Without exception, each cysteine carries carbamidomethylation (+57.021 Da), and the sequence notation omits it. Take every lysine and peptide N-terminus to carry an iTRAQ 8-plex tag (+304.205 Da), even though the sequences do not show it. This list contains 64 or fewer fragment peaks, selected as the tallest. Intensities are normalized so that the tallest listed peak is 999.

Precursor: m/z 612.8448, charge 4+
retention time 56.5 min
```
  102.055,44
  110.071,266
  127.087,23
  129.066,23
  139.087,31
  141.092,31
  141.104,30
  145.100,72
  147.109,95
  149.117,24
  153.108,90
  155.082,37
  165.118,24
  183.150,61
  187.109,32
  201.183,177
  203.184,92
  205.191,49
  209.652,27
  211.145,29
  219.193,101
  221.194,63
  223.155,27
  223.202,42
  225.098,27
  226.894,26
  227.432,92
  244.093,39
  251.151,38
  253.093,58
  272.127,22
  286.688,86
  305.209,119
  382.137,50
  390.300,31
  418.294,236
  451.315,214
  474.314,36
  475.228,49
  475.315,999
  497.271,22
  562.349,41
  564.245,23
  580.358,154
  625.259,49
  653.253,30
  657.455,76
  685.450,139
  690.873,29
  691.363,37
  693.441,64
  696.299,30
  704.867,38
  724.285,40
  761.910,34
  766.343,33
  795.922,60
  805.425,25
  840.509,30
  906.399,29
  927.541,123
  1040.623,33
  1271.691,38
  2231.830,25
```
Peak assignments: y1 +K at 451.315, y2 +E at 580.358, y3 +L at 693.441, y4 +F at 840.509, y5 +S at 927.541, y6 +L at 1040.623, b1 +L at 418.294, b2 +G at 475.315, b4 +PL at 685.450, b11^2 at 704.867, y2-H2O at 562.349, b13-H2O^2 at 795.922, a1 at 390.300, a4 at 657.455, int. GP-CO at 127.087, int. AG at 129.066, int. GP at 155.082, int. PL-CO at 183.150, int. PL at 211.145, int. HL-CO at 223.155, int. DH-CO at 225.098, int. AGD at 244.093, int. HL at 251.151, int. DH at 253.093, int. EDH at 382.137, immonium E at 102.055, immonium H at 110.071, whole tag at 305.209
Best hit: LGPLAGDVEDHLSFLEK, 0.99
Mods: only the fixed ones; Molecular formula: C97[13C]14H178N26[15N]2O33; Order taken from the database: P3-L4, A5-H11

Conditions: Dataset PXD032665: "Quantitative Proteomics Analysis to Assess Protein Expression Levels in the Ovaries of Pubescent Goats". The sample was obtained from Capra hircus. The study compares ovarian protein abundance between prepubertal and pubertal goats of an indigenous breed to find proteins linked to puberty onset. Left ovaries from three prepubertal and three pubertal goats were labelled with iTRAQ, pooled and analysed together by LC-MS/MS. Experimental condition: strain: Anhui white goat; material: ovary; itraq mix: prepubertal and pubertal ovaries. The enzyme used for digestion was trypsin. Mass spectrometer: Q Exactive HF.